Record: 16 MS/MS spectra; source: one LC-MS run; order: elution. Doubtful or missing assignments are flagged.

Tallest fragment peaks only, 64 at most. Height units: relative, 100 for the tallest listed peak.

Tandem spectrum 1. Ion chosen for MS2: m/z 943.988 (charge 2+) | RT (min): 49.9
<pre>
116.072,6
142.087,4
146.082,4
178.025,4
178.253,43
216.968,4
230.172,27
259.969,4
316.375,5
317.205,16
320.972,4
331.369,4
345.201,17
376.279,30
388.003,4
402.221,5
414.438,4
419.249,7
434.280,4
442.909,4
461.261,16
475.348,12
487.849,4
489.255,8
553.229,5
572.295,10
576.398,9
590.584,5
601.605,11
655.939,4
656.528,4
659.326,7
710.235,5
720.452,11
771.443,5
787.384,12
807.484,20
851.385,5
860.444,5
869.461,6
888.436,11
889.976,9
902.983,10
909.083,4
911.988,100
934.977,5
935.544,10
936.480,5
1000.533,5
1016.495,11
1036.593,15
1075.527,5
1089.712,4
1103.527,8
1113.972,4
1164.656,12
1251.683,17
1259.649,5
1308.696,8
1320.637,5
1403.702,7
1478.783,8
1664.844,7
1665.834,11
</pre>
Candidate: [TMT6plex]-DGSM[Oxidation]SQTQSGSTVK[TMT6plex]
How sure: almost certain
Not ruled out: none found
Monoisotopic mass: 1885.9457 Da | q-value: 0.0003 | Protein's organism: Achromobacter lyticus
Peak labels: 911.99: p-CH4SO 2+ | 376.28: y1 | 230.17: cleaved tag | 807.48: y6 | 1251.68: y10 | 345.20: b1 | 317.21: a1 | 461.26: a3 | 1036.59: y8 | 475.35: y2 | 787.38: b6-CH4SO | 1164.66: y9 | 720.45: y5 | 1016.50: b8-CH4SO | 888.44: b7-CH4SO | 572.30: b4-CH4SO | 935.54: y7 | 576.40: y3 | 489.26: b3 | 1103.53: b9-CH4SO | 1478.78: y13-CH4SO | 659.33: b5-CH4SO | 851.39: b6 | 402.22: b2 | 934.98: p-H2O 2+

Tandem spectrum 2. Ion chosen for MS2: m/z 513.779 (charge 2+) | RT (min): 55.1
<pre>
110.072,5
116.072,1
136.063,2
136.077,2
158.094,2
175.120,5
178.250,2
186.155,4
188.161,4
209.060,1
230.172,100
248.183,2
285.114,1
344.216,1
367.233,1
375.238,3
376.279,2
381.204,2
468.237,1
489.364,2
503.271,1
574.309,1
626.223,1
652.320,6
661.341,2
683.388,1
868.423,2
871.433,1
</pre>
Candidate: unidentified

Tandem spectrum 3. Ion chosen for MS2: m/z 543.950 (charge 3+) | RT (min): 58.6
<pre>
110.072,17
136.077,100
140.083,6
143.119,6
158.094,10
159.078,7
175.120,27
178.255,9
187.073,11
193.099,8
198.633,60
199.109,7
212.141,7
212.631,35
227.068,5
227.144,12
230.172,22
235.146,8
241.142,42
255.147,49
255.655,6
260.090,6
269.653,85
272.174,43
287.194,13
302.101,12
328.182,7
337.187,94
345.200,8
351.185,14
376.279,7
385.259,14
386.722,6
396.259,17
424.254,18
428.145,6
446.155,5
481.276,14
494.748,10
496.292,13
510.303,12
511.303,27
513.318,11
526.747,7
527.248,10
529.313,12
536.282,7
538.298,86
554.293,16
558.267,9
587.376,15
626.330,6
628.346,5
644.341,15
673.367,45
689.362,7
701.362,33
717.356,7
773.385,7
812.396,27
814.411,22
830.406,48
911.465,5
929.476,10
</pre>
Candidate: not identified

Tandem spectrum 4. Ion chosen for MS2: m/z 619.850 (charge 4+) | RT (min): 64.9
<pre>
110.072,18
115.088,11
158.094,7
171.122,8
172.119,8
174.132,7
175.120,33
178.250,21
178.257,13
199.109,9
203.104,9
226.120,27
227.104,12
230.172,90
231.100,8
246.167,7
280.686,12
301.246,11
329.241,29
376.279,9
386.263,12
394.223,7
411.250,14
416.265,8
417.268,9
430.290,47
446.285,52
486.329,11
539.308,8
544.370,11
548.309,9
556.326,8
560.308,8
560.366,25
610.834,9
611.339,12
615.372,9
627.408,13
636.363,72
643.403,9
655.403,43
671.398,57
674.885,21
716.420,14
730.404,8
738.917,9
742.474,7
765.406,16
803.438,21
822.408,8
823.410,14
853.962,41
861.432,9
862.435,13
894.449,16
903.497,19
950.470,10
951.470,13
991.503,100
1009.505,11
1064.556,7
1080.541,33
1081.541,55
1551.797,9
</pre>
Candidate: [TMT6plex]-VTP[Oxidation]QVTEQK[TMT6plex]PEEPQHVR
How sure: more likely than not
Not ruled out: none found
Peak labels: 991.50: y8 | 230.17: cleaved tag | 636.36: y5 | 671.40: b4 | 430.29: b2 | 853.96: y12 2+ | 175.12: y1 | 329.24: b1 | 226.12: int PQ | 674.89: y9 2+ | 803.44: y11 2+ | 903.50: y13 2+ | 110.07: imm. H | 765.41: y6 | 894.45: y7 | 716.42: int TEQK[TMT6plex] | 411.25: y3 | 227.10: int PE | 301.25: a1 | 486.33: int QK[TMT6plex] | 199.11: int PE-CO | 643.40: a4 | 738.92: y10 2+ | 203.10: int TE-CO | 615.37: int EQK[TMT6plex] | 539.31: y4 | 730.40: y10-NH3 2+ | 231.10: int TE | 394.22: y3-NH3 | 158.09: y1-NH3

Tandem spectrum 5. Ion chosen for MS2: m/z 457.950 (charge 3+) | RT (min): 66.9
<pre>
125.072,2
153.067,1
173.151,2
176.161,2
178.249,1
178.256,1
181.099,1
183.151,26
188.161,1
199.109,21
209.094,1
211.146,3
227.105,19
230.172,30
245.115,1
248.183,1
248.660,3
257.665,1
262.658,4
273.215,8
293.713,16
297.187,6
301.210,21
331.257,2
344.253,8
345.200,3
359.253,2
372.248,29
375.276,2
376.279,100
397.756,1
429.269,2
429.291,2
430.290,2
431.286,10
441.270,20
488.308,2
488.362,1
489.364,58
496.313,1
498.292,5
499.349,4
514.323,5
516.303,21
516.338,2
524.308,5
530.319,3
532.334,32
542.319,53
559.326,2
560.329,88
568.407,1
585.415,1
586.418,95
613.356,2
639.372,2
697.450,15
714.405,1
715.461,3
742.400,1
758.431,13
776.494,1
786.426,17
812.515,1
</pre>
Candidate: [TMT6plex]-AASTPEPIK[TMT6plex]
How sure: almost certain
Not ruled out: none found
Monoisotopic mass: 1370.8175 Da | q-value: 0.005 | Protein's organism: Desulfitobacterium hafniense
Peak labels: 376.28: y1 | 586.42: y3 | 560.33: b4 | 489.36: y2 | 542.32: b4-H2O | 532.33: a4 | 230.17: cleaved tag | 372.25: b2 | 183.15: int PI-CO | 199.11: int TP | 301.21: b1 | 441.27: b3-H2O | 227.11: int PE | 786.43: b6 | 293.71: y3 2+ | 697.45: y4-H2O | 758.43: a6 | 431.29: a3 | 344.25: a2 | 273.22: a1 | 211.15: int PI | 715.46: y4 | 359.25: y1-NH3 | 639.37: b5-H2O | 568.41: y3-H2O | 181.10: int TP-H2O | 397.76: y5-H2O 2+ | 209.09: int PE-H2O | 812.52: y5

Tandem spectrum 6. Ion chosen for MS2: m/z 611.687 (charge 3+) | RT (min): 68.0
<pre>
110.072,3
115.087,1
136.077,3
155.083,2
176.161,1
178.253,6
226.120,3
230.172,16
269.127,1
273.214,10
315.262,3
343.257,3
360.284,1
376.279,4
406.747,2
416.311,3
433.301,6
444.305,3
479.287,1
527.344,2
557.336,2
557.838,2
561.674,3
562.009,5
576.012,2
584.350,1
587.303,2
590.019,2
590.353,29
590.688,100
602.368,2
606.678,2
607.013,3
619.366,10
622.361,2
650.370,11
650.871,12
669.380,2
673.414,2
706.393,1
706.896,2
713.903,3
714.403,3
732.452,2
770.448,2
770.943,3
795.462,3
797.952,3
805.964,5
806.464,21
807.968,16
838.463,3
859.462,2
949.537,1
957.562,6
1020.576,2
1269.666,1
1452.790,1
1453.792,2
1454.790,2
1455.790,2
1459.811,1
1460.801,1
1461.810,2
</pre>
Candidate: [TMT6plex]-LTM[Oxidation]ERPGALGEGK[TMT6plex]
How sure: highly likely
Not ruled out: none found
Monoisotopic mass: 1832.0232 Da | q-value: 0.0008 | Protein's organism: Desulfitobacterium hafniense
Peak labels: 590.35: p-CH4SO 3+ | 230.17: cleaved tag | 619.37: y4 | 957.56: y8 | 433.30: y2 | 376.28: y1 | 343.26: b1 | 416.31: a2 | 444.31: b2 | 315.26: a1 | 732.45: y5 | 557.84: y9 2+ isotope | 527.34: b3-CH4SO | 557.34: y9 2+ | 859.46: b5-NH3 | 479.29: y8 2+

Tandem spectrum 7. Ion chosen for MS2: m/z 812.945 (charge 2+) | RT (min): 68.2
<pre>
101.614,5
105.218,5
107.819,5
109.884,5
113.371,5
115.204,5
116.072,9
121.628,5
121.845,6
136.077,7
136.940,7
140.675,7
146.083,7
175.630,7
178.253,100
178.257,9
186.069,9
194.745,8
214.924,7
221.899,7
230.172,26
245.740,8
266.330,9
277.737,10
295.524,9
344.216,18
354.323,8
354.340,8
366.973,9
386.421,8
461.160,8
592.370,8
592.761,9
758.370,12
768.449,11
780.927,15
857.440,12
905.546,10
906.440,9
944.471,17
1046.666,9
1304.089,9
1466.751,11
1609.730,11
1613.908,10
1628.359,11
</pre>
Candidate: [TMT6plex]-GGNGENVSFSAK[TMT6plex]
How sure: more likely than not
Not ruled out: none found
Peak labels: 230.17: cleaved tag | 344.22: b2 | 944.47: b8 | 758.37: b6 | 857.44: b7 | 768.45: y5

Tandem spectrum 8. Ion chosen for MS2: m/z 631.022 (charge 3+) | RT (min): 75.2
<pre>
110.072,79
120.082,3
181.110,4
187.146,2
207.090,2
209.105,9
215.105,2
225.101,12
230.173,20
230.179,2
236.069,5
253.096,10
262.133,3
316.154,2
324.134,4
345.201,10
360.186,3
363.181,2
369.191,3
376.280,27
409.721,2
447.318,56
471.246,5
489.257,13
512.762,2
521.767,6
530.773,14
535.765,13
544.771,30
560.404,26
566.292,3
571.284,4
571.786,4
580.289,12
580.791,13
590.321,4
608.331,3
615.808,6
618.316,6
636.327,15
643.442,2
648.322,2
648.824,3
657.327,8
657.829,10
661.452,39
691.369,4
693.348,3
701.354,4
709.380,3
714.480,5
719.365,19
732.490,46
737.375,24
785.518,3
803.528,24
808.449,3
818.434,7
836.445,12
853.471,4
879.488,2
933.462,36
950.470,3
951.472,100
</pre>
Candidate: none found

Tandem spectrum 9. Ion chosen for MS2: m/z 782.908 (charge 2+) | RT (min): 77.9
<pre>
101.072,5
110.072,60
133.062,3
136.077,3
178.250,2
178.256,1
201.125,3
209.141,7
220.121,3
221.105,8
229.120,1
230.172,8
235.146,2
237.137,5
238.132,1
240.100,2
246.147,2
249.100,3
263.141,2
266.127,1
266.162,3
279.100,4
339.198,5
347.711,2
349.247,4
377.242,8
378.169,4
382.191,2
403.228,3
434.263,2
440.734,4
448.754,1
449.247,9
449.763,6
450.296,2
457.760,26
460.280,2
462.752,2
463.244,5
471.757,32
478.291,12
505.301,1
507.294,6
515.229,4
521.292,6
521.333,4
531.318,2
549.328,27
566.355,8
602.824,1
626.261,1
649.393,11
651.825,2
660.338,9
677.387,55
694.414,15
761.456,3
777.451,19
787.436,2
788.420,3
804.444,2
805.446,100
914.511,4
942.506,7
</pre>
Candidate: [TMT6plex]-FTAQQHVYDIN
How sure: almost certain
Not ruled out: none found
Monoisotopic mass: 1563.7884 Da | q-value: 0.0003 | Protein's organism: Desulfitobacterium hafniense
Peak labels: 805.45: b5 | 110.07: imm. H | 677.39: b4 | 471.76: b6 2+ | 549.33: b3 | 777.45: a5 | 478.29: b2 | 649.39: a4 | 660.34: b9 2+ | 377.24: b1 | 230.17: cleaved tag | 209.14: int HV-CO | 942.51: b6 | 521.29: b7 2+ | 237.14: int HV | 101.07: imm. Q | 463.24: b6-NH3 2+ | 378.17: int VYD | 914.51: a6 | 515.23: int HVYD | 279.10: int YD | 521.33: a3 | 349.25: a1 | 136.08: imm. Y | 133.06: y1 | 788.42: b5-NH3 | 235.15: int VY-CO | 246.15: y2 | 462.75: b6-H2O 2+ | 531.32: b3-H2O | 460.28: b2-H2O | 787.44: b5-H2O | 450.30: a2 | 263.14: int VY | 651.83: b9-NH3 2+ | 238.13: int QH-CO | 266.13: int QH | 229.12: y2-NH3 | 602.82: b8 2+

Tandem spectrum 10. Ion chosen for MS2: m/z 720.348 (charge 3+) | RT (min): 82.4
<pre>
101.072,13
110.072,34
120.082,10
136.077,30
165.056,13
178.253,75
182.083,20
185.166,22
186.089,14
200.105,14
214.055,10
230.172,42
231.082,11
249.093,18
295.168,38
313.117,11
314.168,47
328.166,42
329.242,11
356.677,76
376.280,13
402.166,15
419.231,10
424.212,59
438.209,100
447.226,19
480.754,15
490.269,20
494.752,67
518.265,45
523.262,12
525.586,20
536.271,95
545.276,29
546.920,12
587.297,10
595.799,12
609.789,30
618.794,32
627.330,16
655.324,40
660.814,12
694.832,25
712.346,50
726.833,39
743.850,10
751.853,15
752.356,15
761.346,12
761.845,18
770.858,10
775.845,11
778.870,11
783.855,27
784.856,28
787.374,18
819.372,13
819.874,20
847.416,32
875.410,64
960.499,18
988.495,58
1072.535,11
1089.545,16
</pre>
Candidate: [TMT6plex]-GC[Carbamidomethyl]AHGYLTM[Oxidation]TDNAQVLY
How sure: almost certain
Not ruled out: none found
Monoisotopic mass: 2158.0026 Da | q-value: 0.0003 | Protein's organism: Desulfitobacterium hafniense
Peak labels: 438.21: b6 2+ | 536.27: b8-H2O 2+ | 356.68: b5 2+ | 494.75: b7 2+ | 875.41: b6 | 988.50: b7 | 712.35: b5 | 518.27: b3 | 328.17: b4 2+ | 230.17: cleaved tag | 655.32: b4 | 726.83: b11 2+ | 295.17: y2 | 110.07: imm. H | 618.79: b9 2+ | 847.42: a6 | 136.08: imm. Y | 609.79: b9-H2O 2+ | 545.28: b8 2+ | 783.86: b12 2+ | 819.87: b13 2+ isotope | 182.08: y1 | 490.27: a3 | 447.23: b2 | 960.50: a7 | 249.09: int TM[Oxidation] | 1089.55: b8 | 627.33: a4 | 402.17: int TDNA | 200.11: int AQ | 186.09: int NA | 819.37: b13 2+ | 101.07: imm. Q | 231.08: int TM[Oxidation]-H2O | 419.23: a2

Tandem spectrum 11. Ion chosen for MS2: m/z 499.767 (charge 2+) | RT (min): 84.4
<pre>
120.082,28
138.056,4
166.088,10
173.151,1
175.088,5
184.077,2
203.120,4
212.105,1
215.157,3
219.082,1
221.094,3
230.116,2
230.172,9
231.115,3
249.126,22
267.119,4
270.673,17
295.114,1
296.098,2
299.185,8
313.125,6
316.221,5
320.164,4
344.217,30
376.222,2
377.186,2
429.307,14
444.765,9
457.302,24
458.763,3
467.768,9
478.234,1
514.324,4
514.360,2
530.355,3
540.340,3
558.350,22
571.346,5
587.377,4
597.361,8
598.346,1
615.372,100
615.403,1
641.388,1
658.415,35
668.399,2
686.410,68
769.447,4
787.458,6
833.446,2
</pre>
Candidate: [TMT6plex]-NITGAM[Oxidation]F
How sure: almost certain
Not ruled out: none found
Monoisotopic mass: 997.5106 Da | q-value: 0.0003 | Protein's organism: Desulfitobacterium hafniense
Peak labels: 615.37: b4 | 686.41: b5 | 658.42: a5 | 344.22: b1 | 120.08: imm. F | 457.30: b2 | 249.13: y2-CH4SO | 558.35: b3 | 429.31: a2 | 166.09: y1 | 467.77: p-CH4SO 2+ | 230.17: cleaved tag | 597.36: b4-H2O | 313.13: y2 | 316.22: a1 | 320.16: y3-CH4SO | 769.45: b6-CH4SO | 587.38: a4 | 540.34: b3-H2O | 530.36: a3 | 833.45: b6 | 377.19: y4-CH4SO | 230.12: int TGA | 668.40: b5-H2O | 219.08: int AM[Oxidation] | 598.35: b4-NH3 | 212.11: int TGA-H2O | 478.23: y5-CH4SO | 295.11: y2-H2O

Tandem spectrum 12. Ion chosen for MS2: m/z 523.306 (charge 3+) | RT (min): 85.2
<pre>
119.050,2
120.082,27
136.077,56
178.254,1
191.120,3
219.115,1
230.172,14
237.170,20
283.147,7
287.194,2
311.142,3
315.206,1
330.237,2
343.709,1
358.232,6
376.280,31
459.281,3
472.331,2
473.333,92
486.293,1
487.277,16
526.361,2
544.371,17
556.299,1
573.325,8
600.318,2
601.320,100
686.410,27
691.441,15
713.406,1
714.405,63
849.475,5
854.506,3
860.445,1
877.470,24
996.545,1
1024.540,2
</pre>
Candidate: [TMT6plex]-GAQ[Deamidated]NIYFAPK[TMT6plex]
How sure: more likely than not
Not ruled out: [TMT6plex]-GAQN[Deamidated]IYFAPK[TMT6plex] [less likely]
Too few site-determining ions to place the modification firmly.
Protein's organism: Desulfitobacterium hafniense
Peak labels, assuming the first: 601.32: b4 | 473.33: y2 | 714.41: b5 | 136.08: imm. Y | 376.28: y1 | 686.41: a5 | 120.08: imm. F | 877.47: b6 | 237.17: y2 2+ | 544.37: y3 | 487.28: b3 | 691.44: y4 | 230.17: cleaved tag | 573.33: a4 | 283.15: int YF-CO | 358.23: b2 | 849.48: a6 | 311.14: int YF | 854.51: y5 | 459.28: a3 | 191.12: int FA-CO | 1024.54: b7 | 330.24: a2 | 287.19: b1 | 526.36: y3-H2O | 996.55: a7 | 860.45: b6-NH3 | 219.12: int FA

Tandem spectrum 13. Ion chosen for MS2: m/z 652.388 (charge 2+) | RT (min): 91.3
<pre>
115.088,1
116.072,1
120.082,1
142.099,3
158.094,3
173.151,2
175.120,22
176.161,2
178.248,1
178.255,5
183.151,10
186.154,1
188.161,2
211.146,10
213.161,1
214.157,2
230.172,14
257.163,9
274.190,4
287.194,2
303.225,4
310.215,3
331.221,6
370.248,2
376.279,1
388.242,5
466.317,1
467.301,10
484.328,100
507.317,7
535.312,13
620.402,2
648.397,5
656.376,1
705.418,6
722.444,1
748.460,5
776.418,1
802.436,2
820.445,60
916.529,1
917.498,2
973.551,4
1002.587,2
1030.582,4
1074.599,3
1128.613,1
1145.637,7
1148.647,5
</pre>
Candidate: [TMT6plex]-TGFLGDPIVR
How sure: almost certain
Not ruled out: none found
Monoisotopic mass: 1302.7499 Da | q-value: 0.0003 | Protein's organism: Desulfitobacterium hafniense
Peak labels: 484.33: y4 | 820.45: b6 | 175.12: y1 | 230.17: cleaved tag | 535.31: b3 | 211.15: int PI | 183.15: int PI-CO | 467.30: y4-NH3 | 257.16: y2-NH3 | 507.32: a3 | 705.42: b5 | 331.22: b1 | 648.40: b4 | 388.24: b2 | 303.23: a1 | 973.55: y9 | 1030.58: b8 | 274.19: y2 | 310.22: int PIV | 158.09: y1-NH3 | 917.50: b7 | 1002.59: a8 | 620.40: a4 | 802.44: b6-H2O | 370.25: y3-NH3 | 213.16: int IV | 466.32: y4-H2O | 120.08: imm. F | 656.38: y6 | 916.53: y8

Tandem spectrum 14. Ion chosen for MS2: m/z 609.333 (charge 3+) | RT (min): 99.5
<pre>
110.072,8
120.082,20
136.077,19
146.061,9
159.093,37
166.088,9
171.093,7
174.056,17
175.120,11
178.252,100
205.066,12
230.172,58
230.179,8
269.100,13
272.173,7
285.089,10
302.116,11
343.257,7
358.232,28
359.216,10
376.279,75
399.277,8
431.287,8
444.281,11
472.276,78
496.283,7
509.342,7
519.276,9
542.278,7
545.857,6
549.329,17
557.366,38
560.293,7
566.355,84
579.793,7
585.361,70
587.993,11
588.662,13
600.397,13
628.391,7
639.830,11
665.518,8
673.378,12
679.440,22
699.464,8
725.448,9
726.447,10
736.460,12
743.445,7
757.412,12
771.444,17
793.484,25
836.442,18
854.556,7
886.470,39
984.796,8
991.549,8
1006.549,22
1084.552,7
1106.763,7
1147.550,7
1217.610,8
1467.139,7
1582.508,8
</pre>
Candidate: [TMT6plex]-QNIWDM[Oxidation]GGLW[Trp->Kynurenin]K[TMT6plex]
How sure: highly likely
Not ruled out: none found
Monoisotopic mass: 1824.9598 Da | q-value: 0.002 | Protein's organism: Desulfitobacterium hafniense
Peak labels: 566.36: y2 | 472.28: b2 | 376.28: y1 | 585.36: b3 | 230.17: cleaved tag | 886.47: b5 | 557.37: a3 | 159.09: imm. W | 358.23: b1 | 793.48: y5 | 679.44: y3 | 771.44: b4 | 549.33: y2-NH3 | 736.46: y4 | 205.07: int M[Oxidation]G | 302.12: int WD | 444.28: a2 | 519.28: y7-H2O 2+ | 991.55: y7-CH4SO | 743.45: a4 | 1147.55: b8

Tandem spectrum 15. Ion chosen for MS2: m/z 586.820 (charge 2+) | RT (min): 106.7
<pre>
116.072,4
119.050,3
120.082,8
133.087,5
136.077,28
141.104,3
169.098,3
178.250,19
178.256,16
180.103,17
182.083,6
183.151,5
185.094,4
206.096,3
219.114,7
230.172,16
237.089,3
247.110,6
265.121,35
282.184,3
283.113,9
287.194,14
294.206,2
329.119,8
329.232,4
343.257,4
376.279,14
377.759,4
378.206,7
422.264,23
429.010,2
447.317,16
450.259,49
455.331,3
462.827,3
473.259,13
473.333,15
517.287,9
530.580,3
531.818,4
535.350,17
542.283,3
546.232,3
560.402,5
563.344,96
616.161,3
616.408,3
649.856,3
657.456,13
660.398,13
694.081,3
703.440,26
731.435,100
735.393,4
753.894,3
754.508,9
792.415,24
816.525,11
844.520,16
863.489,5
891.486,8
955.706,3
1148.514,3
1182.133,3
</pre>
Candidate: [TMT6plex]-GYLPALM[Oxidation]Y
How sure: almost certain
Not ruled out: none found
Monoisotopic mass: 1171.6150 Da | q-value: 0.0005 | Protein's organism: Desulfitobacterium hafniense
Peak labels: 731.44: b5 | 563.34: b3 | 450.26: b2 | 265.12: y2-CH4SO | 136.08: imm. Y | 703.44: a5 | 422.26: a2 | 535.35: a3 | 230.17: cleaved tag | 844.52: b6 | 287.19: b1 | 660.40: b4 | 816.53: a6 | 329.12: y2 | 378.21: y3-CH4SO | 182.08: y1 | 169.10: int PA | 282.18: int LPA | 141.10: int PA-CO

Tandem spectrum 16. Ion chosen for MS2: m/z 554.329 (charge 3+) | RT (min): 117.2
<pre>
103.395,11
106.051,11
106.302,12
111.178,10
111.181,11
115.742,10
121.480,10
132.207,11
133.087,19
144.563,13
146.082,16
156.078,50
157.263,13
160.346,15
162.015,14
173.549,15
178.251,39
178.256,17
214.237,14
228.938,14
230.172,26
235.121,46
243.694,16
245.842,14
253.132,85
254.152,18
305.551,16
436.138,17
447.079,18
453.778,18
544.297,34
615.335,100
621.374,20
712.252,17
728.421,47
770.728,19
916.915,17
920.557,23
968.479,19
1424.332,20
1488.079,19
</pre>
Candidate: [TMT6plex]-GQEALQALVGVLPH
How sure: highly likely
Not ruled out: none found
Monoisotopic mass: 1659.9511 Da | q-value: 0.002 | Protein's organism: Desulfitobacterium hafniense
Peak labels: 615.34: b4 | 253.13: y2 | 156.08: y1 | 728.42: b5 | 235.12: y2-H2O | 544.30: b3 | 230.17: cleaved tag | 621.37: y6

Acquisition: organism=Desulfitobacterium hafniense DCB-2. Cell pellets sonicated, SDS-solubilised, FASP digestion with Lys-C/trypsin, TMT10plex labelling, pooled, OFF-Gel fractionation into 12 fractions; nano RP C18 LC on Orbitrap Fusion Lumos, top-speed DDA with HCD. Experimental condition: strain: DCB-2; material: cells; extract: OFF-Gel peptide fraction; fraction: 04. The proteins had been digested by trypsin. Precursors were fragmented using HCD; instrument: Orbitrap Fusion Lumos.